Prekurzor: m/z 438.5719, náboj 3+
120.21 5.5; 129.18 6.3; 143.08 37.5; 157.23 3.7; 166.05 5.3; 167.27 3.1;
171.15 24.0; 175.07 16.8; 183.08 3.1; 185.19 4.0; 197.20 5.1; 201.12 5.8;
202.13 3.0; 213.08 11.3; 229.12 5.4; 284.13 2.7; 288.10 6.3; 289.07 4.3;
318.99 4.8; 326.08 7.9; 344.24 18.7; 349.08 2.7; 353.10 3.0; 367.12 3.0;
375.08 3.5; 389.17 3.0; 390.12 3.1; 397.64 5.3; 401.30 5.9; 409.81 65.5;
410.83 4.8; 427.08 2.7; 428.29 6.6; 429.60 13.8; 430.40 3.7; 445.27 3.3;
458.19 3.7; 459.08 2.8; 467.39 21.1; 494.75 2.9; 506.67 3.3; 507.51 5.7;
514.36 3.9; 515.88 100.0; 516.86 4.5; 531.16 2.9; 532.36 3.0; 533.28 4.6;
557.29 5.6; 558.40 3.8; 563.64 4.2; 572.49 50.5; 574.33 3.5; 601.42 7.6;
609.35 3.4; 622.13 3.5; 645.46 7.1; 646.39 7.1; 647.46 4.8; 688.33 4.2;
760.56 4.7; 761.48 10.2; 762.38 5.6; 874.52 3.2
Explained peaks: 175.07 y1 | 445.27 y4 | 574.33 y5 | 409.81 y7^2 | 467.39 y8^2 | 515.88 y9^2 | 572.49 y10^2 | 171.15 b2 | 284.13 b3 | 609.35 b6 | 143.08 a2 | 344.24 y6-H2O^2 or y9^3
Sequence: AVLPDLMEGGRR (very strong, 99%)
Modifications: none
Calculated mass: 1312.6922 Da
Precursor error: +1.3 ppm
Backbone bonds with an ion: 8 of 11
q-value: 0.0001

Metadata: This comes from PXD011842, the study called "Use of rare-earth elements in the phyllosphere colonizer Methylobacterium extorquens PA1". Taxon: Methylorubrum extorquens PA1. Sample details: strain: PA1; material: bacterial cells; setting: in planta (Arabidopsis thaliana phyllosphere). The peptides result from digestion with trypsin. Acquisition: HCD on Orbitrap Fusion. Fragments were measured at unit resolution, so match them within 0.5 m/z.